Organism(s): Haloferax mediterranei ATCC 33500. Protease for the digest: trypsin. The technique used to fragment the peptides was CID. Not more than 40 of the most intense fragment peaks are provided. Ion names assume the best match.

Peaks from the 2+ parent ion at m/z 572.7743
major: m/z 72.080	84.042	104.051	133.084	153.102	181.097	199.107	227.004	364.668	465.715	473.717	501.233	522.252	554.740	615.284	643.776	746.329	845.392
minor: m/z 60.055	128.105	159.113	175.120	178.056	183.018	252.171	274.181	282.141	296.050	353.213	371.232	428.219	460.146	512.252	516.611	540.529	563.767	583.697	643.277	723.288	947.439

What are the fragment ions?
72.080 imm V; 104.051 imm M; 175.120 y(1); 181.097 b(2)-H2O; 199.107 b(2); 282.141 b(3)-H2O; 364.668 y(6)-H2O++; 473.717 y(8)++; 501.233 y(4); 512.252 b(5)-H2O; 522.252 y(9)++; 563.767 prec-H2O++; 615.284 y(5); 746.329 y(6); 845.392 y(7)

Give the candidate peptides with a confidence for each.
TPTVMNPNDR (confident)